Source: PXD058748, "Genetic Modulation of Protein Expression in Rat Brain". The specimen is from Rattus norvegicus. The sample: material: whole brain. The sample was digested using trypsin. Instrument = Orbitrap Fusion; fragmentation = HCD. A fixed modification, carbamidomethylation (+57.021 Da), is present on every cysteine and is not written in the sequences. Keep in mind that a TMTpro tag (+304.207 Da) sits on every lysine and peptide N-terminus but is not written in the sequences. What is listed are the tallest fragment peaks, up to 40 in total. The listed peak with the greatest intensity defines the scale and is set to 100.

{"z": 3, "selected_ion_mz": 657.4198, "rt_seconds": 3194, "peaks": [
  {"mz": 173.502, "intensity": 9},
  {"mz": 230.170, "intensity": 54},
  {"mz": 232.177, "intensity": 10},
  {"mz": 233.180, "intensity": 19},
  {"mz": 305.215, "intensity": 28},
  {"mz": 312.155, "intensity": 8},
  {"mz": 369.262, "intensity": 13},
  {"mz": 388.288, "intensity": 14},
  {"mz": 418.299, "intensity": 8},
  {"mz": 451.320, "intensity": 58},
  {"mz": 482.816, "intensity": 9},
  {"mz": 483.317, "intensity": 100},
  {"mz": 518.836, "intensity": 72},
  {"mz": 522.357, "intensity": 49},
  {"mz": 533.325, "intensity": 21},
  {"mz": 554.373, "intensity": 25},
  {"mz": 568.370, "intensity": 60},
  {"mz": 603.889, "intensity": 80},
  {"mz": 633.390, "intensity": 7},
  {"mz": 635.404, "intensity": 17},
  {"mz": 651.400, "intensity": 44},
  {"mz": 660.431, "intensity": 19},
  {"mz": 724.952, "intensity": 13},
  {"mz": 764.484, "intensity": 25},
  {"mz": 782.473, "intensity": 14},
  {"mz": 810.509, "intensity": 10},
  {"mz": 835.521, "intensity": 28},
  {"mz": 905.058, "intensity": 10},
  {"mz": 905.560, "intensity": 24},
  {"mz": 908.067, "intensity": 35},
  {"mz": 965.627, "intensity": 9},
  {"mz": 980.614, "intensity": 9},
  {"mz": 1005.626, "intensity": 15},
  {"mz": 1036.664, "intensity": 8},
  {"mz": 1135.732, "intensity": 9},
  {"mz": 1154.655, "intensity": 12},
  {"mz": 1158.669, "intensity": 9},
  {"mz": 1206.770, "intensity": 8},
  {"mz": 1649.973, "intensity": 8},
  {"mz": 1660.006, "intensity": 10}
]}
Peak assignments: intact tag (305.215); b1++ (369.262); y1 (451.320); b3++ (483.317); b4++ (518.836); y2 (522.357); b5++ (568.370); b6++ (603.889); y3-H2O (633.390); y3 (651.400); b7++ (660.431); b8++ (724.952); y4 (764.484); y5 (835.521); b3 (965.627); y7 (1005.626); b4 (1036.664); b5 (1135.732); b6 (1206.770)
Hits:
  KLDAVAIEAK: 99%
Theoretical neutral mass: 1969.2393 Da
Explained intensity: 66%
Cleavages seen: 8 of 9
Measured neutral mass: 1969.238 Da
Order not fixed by the main ion series: L2-D3